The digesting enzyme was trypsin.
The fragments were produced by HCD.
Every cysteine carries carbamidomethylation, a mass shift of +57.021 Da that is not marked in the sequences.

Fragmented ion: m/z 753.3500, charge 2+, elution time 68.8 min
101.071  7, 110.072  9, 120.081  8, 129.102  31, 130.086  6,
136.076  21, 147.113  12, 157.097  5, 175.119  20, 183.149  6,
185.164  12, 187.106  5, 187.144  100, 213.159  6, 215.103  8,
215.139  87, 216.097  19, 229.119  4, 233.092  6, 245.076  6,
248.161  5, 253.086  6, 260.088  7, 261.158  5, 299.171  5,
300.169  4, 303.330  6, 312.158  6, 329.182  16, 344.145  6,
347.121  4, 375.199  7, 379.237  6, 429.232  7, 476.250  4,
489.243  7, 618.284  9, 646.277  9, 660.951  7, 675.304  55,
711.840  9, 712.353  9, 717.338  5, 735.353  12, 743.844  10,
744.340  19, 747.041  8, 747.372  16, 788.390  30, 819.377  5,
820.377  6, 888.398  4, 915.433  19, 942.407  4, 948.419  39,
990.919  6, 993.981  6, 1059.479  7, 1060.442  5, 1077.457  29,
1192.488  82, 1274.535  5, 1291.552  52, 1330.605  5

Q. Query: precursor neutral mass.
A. Evaluating 2 × (m/z − 1.00728) gives 1504.685 Da.

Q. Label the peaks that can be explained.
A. y1 175.119, int(LV-CO) 185.164, int(VD-CO) 187.106, a2 187.144, int(LV) 213.159, int(VD) 215.103, b2 215.139, int(DE) 245.076, int(VDE) 344.145, y3 375.199, b4 429.232, y4 489.243, y5 618.284, y11++ 646.277, y6 675.304, parent-H2O++ 744.340, y7 788.390, b8 888.398, y8 948.419, y9-NH3 1060.442, y9 1077.457, y10 1192.488, y11-NH3 1274.535, y11 1291.552

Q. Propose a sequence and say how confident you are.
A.
1. TLVDECLGENAER (high, 99%)

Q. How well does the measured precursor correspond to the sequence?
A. That is an error of +1.8 ppm, since the calculated m/z is 753.3487.

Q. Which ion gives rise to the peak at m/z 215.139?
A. m/z 215.139 = b2; the first 2 residues (TL), charge 1+.

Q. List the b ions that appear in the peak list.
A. b2, b4 and b8.

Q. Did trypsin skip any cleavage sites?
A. Zero.